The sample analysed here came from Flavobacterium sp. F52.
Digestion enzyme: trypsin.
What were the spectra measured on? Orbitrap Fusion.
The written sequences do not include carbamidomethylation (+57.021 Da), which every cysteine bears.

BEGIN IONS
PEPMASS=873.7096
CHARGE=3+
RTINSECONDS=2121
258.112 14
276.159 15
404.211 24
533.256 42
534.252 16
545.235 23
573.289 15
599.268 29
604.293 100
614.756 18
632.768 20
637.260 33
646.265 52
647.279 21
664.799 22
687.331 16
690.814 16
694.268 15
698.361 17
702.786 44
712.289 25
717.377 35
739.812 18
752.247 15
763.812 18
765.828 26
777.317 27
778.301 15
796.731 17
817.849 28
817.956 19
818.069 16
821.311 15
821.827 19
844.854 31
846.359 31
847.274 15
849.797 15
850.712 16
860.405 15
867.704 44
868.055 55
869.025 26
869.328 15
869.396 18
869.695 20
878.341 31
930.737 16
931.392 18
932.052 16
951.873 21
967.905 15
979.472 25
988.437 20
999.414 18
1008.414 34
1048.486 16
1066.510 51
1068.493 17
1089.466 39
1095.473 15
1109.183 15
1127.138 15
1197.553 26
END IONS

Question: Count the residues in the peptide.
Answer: 23 residues.

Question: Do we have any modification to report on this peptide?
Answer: Reportable modification: yes; deamidation on N11.

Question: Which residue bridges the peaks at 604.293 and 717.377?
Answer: Taking the difference yields 113.084, in agreement with leucine or isoleucine (L/I), residue mass 113.084.

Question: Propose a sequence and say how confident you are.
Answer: KSDEINDEGTN[+0.9840]SMMSDFIAEQEK
P(correct): 90%

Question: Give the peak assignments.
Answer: {"y2": 276.159, "y3": 404.211, "y4": 533.256, "b10²⁺": 545.235, "b5": 573.289, "y10²⁺": 599.268, "y5": 604.293, "b12-H2O²⁺": 637.260, "b12²⁺": 646.265, "y11²⁺": 664.799, "b6": 687.331, "b13-H2O²⁺": 702.786, "y6": 717.377, "y13²⁺": 765.828, "b14²⁺": 777.317, "y15²⁺": 844.854, "prec-H2O³⁺": 867.704, "b16-H2O²⁺": 869.328, "b16²⁺": 878.341, "b8": 931.392, "b17²⁺": 951.873, "y8": 979.472, "b9": 988.437, "b18-H2O²⁺": 999.414, "b18²⁺": 1008.414, "y9-H2O": 1048.486, "y9": 1066.510, "b10": 1089.466, "y10": 1197.553}

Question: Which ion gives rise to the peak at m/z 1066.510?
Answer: The peak at m/z 1066.510 belongs to y9, i.e. the last 9 residues (SDFIAEQEK), charge 1+.

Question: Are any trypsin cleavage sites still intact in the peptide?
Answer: 1, C-terminal to K1.

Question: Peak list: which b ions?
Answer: b5, b6, b8, b9, b10, b12, b14, b16, b17 and b18.

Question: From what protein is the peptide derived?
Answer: DNA protection during starvation protein (dps, A0AAC9GJ53, Flavobacterium anhuiense), residues 124 to 146.